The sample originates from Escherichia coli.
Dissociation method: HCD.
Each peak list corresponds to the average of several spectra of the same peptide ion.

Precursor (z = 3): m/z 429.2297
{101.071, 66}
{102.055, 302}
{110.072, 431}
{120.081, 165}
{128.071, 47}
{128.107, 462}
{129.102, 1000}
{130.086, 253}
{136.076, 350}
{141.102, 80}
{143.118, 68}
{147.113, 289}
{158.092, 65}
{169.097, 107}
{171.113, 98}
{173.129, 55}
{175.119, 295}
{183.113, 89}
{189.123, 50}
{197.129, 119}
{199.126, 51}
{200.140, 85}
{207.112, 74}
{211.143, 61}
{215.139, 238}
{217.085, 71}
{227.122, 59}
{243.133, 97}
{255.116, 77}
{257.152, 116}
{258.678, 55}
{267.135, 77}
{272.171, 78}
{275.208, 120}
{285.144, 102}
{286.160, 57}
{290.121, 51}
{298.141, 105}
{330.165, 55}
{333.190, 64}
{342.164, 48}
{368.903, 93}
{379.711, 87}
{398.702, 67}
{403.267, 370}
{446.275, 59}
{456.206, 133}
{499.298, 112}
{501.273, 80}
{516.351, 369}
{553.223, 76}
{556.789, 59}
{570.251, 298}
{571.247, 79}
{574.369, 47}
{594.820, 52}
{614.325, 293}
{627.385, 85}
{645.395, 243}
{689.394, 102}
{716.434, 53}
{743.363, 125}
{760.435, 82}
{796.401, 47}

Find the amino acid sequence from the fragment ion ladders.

With a charge of 3+, the precursor at m/z 429.2297 amounts to 1284.667 Da as a neutral molecule.

y ions in order from the C-terminus, measured from water plus a proton (19.018):
y1 147.113: +128.095 = K
y2 275.208: +128.095 = K
y? 403.267: +128.059 = a gap that fits Q, or A + G (order open)
y? 516.351: +113.084 = L/I
y? 645.395: +129.044 = E
y? 716.434: +71.039 = A
End of the y ladder to MH+: 569.24 = residues not identified by this step

The b ions, taken from the N-terminus, build up from a proton (1.007):
b2 285.144: +284.137 = a gap that fits F + H (order open)
b3 342.164: +57.020 = G
b4 456.206: +114.042 = N
b5 570.251: +114.045 = N

So far the sequence reads <284.137>GNNAEL<128.059>KK, with masses in place of the unread parts. I and L are not distinguished.

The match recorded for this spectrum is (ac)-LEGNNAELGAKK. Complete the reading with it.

284.137 = (ac)-LE (calculated 284.137)
128.059 = GA (calculated 128.059)
Calculated mass 1284.667 Da; observed 1284.667 Da.

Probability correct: 0.99
Annotation: y1-H2O+ at 129.102 | a1+ at 128.107 | y4+ at 403.267 | y5+ at 516.351 | E immonium at 102.055 | b5+ at 570.251 | y1+ at 147.113 | y1-NH3+ at 130.086 | y6+ at 645.395 | b4+ at 456.206 | y2+ at 275.208 | a2+ at 257.152 | b2+ at 285.144 | y6-H2O+ at 627.385 | y10++ at 501.273 | b5+ isotope at 571.247 | b2-H2O+ at 267.135 | b5-NH3+ at 553.223 | y11-H2O++ at 556.789 | y5++ at 258.678 | y7+ at 716.434 | b3+ at 342.164